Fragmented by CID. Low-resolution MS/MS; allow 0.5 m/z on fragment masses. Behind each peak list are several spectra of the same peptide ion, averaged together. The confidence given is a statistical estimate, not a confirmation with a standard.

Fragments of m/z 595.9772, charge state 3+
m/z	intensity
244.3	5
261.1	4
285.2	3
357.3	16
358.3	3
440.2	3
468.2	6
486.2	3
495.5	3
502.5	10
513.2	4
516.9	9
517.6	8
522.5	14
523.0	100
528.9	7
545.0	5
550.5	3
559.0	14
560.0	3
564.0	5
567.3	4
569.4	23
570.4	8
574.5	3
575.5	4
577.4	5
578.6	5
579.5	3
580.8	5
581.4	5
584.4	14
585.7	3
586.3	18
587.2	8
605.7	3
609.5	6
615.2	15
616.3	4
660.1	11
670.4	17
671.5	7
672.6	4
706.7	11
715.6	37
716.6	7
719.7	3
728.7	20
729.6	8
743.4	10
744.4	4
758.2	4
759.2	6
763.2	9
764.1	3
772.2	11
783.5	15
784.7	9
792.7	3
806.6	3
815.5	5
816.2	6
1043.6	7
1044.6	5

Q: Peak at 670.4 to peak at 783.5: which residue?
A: Observed 113.1, residue mass 113.1, matched to leucine or isoleucine (L/I).

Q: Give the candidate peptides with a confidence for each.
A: SDQHFKPYLTPDLPK
Reliability: confident, 99%

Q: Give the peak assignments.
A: 244.3 (y2); 285.2 (y5++); 357.3 (y3); 358.3 (y3 iso1); 468.2 (b4); 502.5 (b8++); 522.5 (y9++); 559.0 (b9++); 569.4 (y5); 570.4 (y5 iso1); 586.3 (y10++); 609.5 (b10++); 615.2 (b5); 616.3 (b5 iso1); 660.1 (y11++); 670.4 (y6); 671.5 (y6 iso1); 715.6 (b12++); 728.7 (y12++); 743.4 (b6); 744.4 (b6 iso1); 763.2 (b13-H2O++); 772.2 (b13++); 783.5 (y7); 792.7 (y13++); 1043.6 (y9); 1044.6 (y9 iso1)

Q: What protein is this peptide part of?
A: Ectonucleotide pyrophosphatase/phosphodiesterase family member 3 (Enpp3, P97675), residues 432 to 446.

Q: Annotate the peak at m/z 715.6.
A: m/z 715.6 corresponds to b12++, i.e. the first 12 residues (SDQHFKPYLTPD), charge 2+.